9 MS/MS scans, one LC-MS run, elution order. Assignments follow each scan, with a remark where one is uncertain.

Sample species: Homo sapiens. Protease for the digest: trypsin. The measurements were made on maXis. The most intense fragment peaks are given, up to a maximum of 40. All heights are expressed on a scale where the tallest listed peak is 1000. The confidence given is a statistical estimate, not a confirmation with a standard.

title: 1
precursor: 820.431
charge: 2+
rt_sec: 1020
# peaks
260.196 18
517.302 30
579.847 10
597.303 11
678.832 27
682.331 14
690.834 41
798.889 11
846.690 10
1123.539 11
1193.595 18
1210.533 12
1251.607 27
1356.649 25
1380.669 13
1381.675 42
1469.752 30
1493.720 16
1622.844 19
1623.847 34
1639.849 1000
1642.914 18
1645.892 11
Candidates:
1. AVLYNYRQN(deam)QELK: fair, 65%
2. AVLYN(deam)YRQNQELK: speculative, 15%
3. AVLYNYRQ(deam)NQELK: speculative, 10%
Organism: Homo sapiens
Explained peaks, assuming the first: y2 at 260.20, y4 at 517.30, y9²⁺ at 597.30, y10²⁺ at 678.83, b11-NH3²⁺ at 682.33, b11²⁺ at 690.83, b9 at 1123.54, y9 at 1193.60, b10 at 1251.61, y10 at 1356.65, b11 at 1380.67, y11 at 1469.75, b12 at 1493.72, prec at 1639.85

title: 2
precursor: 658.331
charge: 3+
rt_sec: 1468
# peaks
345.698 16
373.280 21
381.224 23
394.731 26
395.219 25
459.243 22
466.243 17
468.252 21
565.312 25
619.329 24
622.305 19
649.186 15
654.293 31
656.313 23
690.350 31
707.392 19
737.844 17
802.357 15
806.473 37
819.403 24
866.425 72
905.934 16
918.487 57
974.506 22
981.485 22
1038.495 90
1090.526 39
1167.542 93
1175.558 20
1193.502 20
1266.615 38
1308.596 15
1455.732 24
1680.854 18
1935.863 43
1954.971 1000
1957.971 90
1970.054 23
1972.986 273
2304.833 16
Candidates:
1. QLKEHAVEGDCDFQLLK: good, 90%
Modified residues: none | Share of listed intensity explained: 38% | Cleavages seen: 7 of 16 | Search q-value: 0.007 | Organism: Homo sapiens | Residues the ladder does not order: Q1-L2, K3-E4, H5-A6, D10-Q14, L15-K17
Explained peaks: y3 at 373.28, b7-H2O²⁺ at 394.73, b7-NH3²⁺ at 395.22, b8-H2O²⁺ at 459.24, internal KEHA at 466.24, b8²⁺ at 468.25, b5-NH3 at 619.33, b12-H2O²⁺ at 654.29, b6-NH3 at 690.35, b6 at 707.39, y13²⁺ at 737.84, y15²⁺ at 866.43, b9-H2O at 974.51, y8 at 981.49, y9 at 1038.50, b10-NH3 at 1090.53, y10 at 1167.54, b11-NH3 at 1193.50, y11 at 1266.62, prec at 1972.99

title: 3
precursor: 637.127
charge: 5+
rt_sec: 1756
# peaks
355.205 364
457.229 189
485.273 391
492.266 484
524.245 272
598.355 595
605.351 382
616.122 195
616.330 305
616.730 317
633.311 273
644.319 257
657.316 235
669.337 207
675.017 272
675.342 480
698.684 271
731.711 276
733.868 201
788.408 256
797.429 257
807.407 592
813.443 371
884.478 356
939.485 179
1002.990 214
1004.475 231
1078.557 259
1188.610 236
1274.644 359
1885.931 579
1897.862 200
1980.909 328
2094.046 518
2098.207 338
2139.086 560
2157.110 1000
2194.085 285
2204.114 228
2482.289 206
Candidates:
1. KVADALTNAVAH(cam)VDDMPNALSALSDLHAHK: speculative, 20%
2. KVADALTNAVAHVDDM(cam)PNALSALSDLHAHK: speculative, 5%
3. KVADALTNAVAHVD(cam)DMPNALSALSDLHAHK: speculative, 5%
4. KVADALTNAVAHVDD(cam)MPNALSALSDLHAHK: speculative, 5%
Explained peaks, assuming the first: y3 at 355.21, b5 at 485.27, y4 at 492.27, b6 at 598.36, y5 at 605.35, b12-NH3²⁺ at 616.33, y7 at 807.41, b8 at 813.44, b9 at 884.48, y10 at 1078.56

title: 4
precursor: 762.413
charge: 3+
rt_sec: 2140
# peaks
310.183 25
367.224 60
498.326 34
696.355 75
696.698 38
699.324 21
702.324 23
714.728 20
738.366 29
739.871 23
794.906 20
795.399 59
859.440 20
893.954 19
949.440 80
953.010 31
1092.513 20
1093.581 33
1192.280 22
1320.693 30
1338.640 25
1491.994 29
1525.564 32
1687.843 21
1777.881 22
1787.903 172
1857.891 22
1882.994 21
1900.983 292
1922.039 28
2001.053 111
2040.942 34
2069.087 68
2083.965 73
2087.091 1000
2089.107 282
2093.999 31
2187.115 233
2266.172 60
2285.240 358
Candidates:
1. VVSVLTVLHQDWLNGK(cam)EYK: speculative, 20%
2. VVSVLTVLHQDWLNGKE(cam)YK: speculative, 10%
3. VVSVLTVLH(cam)QDWLNGKEYK: speculative, 5%
Explained peaks, assuming the first: b5 at 498.33, y6 at 795.40, y18²⁺ at 1093.58, y14 at 1787.90, y15-H2O at 1882.99, y15 at 1900.98, y17-H2O at 2069.09, y17 at 2087.09

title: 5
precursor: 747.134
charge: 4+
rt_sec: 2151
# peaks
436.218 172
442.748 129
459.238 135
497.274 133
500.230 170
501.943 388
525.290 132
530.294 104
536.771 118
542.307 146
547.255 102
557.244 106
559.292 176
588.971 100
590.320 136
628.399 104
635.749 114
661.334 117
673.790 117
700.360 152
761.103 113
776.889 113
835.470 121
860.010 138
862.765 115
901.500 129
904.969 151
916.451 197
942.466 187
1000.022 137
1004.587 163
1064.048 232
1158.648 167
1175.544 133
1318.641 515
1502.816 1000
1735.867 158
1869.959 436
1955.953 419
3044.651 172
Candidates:
1. KHYLMWGLSSDFW(ox)GEKPNLSYIIGK: speculative, 35%
Explained peaks: b4-NH3 at 525.29, b4 at 542.31, b7 at 916.45, y9 at 1004.59, y19²⁺ at 1064.05, b11 at 1318.64, y13-H2O at 1502.82, y16 at 1869.96

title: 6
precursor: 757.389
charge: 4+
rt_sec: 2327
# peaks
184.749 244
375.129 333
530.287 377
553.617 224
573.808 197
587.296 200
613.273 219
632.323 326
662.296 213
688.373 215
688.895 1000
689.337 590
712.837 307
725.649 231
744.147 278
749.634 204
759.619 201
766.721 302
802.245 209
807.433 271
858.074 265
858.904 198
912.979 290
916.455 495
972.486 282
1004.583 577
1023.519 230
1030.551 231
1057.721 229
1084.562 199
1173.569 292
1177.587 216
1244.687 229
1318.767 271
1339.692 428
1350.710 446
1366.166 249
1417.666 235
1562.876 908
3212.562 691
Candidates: none found

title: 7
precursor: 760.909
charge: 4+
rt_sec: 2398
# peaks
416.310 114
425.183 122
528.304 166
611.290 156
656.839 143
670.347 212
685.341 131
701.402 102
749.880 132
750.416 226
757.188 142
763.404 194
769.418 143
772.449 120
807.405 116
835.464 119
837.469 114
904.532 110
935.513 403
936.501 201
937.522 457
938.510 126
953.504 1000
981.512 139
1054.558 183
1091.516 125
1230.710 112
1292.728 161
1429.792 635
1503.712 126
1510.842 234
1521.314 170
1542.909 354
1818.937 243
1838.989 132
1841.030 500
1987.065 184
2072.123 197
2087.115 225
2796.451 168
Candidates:
1. LLSHC(cam)LLVTLAAHLPAEFTP(ox)AVHASLDK: speculative, 35%
Explained peaks: b5 at 611.29, y12-H2O²⁺ at 656.84, y6 at 670.35, y14²⁺ at 749.88, y7 at 769.42, b7 at 837.47, y9-H2O at 935.51, y9 at 953.50, y10 at 1054.56, b12 at 1292.73, b13 at 1429.79, b14 at 1542.91, b18 at 1987.07, y20-H2O at 2087.12, y26-H2O at 2796.45

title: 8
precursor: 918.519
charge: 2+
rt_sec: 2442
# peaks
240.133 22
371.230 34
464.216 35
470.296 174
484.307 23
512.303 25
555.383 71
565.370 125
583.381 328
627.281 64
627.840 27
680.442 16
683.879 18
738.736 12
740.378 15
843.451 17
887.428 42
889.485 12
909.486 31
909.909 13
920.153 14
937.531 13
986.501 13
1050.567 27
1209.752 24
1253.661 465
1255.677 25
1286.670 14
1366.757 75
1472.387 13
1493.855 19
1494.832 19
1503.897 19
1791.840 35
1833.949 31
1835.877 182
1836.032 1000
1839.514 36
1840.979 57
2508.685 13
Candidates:
1. VLEKLPGLVFLYM(cam)EK: tentative, 45%
2. VLEKLPGLVFLYME(cam)K: speculative, 30%
Explained peaks, assuming the first: internal LEK at 371.23, y3 at 464.22, b4 at 470.30, a5 at 555.38, b5-H2O at 565.37, b5 at 583.38, y4 at 627.28, b6 at 680.44, y11²⁺ at 683.88, y5 at 740.38, y6 at 887.43, y7 at 986.50, b11 at 1209.75, y10 at 1253.66, y11 at 1366.76, y12 at 1494.83, prec at 1836.03

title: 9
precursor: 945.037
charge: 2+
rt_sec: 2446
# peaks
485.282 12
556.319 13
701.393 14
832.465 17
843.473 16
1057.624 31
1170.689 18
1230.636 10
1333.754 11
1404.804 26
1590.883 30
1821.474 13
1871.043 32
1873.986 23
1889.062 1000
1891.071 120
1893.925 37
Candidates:
1. (cam)-KLWAYLTINQLLAER: speculative, 20%
2. K(cam)LWAYLTINQLLAER: speculative, 15%
Explained peaks, assuming the first: b3 at 485.28, b4 at 556.32, b11²⁺ at 701.39, b6 at 832.47, y7 at 843.47, y10 at 1170.69, y11 at 1333.75, y12 at 1404.80, y13 at 1590.88, prec at 1889.06